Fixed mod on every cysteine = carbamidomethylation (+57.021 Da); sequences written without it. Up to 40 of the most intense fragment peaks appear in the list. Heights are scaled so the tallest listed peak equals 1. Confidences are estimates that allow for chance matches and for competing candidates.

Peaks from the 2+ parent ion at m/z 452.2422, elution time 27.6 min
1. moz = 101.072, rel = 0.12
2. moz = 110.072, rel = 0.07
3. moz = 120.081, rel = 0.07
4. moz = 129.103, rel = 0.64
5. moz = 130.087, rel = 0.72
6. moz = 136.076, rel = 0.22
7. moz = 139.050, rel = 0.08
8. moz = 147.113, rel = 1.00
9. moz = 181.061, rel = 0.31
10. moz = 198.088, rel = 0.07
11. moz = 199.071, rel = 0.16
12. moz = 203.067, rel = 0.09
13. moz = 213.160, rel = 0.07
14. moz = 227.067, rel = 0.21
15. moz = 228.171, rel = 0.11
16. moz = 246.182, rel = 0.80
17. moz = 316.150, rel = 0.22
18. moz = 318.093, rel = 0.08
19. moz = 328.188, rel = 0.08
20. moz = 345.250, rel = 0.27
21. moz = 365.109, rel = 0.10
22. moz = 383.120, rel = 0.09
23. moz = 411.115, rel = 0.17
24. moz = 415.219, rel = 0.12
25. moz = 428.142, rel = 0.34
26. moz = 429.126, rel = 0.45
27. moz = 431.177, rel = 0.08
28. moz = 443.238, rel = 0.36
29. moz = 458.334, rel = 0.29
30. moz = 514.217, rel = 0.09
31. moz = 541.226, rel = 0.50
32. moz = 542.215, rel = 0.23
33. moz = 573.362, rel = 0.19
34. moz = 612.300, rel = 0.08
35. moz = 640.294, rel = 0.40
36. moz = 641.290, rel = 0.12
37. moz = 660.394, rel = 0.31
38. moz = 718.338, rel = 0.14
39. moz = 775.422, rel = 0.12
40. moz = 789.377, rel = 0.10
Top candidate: QDSDLVVK
Match confidence: 99%
Mods: none
Molecular formula: C38H66N10O15
Mass error: -1.2 ppm
Explained intensity: 81%
Cleavages seen: 7 of 7
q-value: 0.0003
Source protein: Tellurium resistance protein (CD630_16520, Q186K8)
Protein positions: 138-145
Taxon: Clostridioides difficile
Order not fixed by the main ion series: none
Explained peaks: y1 (147.11), y2 (246.18), y3 (345.25), y4 (458.33), y5 (573.36), y6 (660.39), y7 (775.42), y1-18 (129.10), y1-17 (130.09), y2-18 (228.17), b2-17 (227.07), b4-18 (428.14), b4-17 (429.13), b5-18 (541.23), b5-17 (542.22), b6-18 (640.29), a1 (101.07), precursor-18^2 (443.24), DS internal (203.07), LV internal (213.16), SDL internal (316.15), DSD internal (318.09), DLV internal (328.19), SDLV internal (415.22), DSDL internal (431.18)

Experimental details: The sample originates from Clostridioides difficile 630. Conditions of this sample: strain: 630; material: spores; extract: total spore proteins, urea 8 M. Digest: trypsin. Fragment spectra were generated by HCD and measured on Q Exactive HF.